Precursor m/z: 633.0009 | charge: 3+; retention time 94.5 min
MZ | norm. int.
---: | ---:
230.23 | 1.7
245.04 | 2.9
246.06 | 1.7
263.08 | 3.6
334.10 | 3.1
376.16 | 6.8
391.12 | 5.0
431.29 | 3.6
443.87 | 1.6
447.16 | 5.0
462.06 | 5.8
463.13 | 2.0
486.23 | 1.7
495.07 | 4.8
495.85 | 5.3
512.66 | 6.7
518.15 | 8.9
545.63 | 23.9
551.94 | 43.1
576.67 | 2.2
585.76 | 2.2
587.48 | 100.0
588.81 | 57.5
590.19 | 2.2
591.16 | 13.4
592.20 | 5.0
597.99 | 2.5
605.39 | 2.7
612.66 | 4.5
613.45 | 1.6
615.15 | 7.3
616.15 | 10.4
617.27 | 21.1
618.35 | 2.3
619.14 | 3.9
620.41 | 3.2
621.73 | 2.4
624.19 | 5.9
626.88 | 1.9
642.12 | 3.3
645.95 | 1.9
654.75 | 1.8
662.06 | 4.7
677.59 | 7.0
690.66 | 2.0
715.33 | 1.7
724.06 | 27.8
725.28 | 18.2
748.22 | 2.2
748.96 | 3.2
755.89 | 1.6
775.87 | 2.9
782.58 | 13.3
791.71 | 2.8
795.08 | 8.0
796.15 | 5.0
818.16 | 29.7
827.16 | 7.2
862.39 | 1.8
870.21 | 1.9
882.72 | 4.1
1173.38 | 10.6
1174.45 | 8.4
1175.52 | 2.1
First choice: (tmt)-ENFQLQLAPPPVAED
Match confidence: 0.90
Runners-up: none
Calculated monoisotopic mass: 1895.9832 Da
Explained intensity: 45%
Bonds covered: 5 of 14
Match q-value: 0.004
Organism: Mus musculus
Precursor neutral mass: 1895.981 Da
Stretches of unproven order: E1-Q4, L5-L7, P9-V12, E14-D15
Matched peaks: 587.48 -> b8^2, 551.94 -> b7^2, 818.16 -> b13^2, 724.06 -> y7, 782.58 -> b12^2, 1173.38 -> b8, 1174.45 -> b8 M+1, 795.08 -> y8, 796.15 -> y8 M+1, 334.10 -> y3, 748.22 -> b4

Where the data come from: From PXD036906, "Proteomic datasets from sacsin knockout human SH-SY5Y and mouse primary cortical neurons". The sample derives from Mus musculus. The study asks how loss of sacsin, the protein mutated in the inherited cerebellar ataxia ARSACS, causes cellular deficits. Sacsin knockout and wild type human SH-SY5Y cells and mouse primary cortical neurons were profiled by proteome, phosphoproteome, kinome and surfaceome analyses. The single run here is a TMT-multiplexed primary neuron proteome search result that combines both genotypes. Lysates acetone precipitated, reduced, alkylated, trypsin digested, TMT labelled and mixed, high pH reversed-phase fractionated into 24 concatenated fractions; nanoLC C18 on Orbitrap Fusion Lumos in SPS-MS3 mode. The peptides result from digestion with trypsin. The fragments were produced by CID. MS2 resolution: low (0.5 m/z tolerance).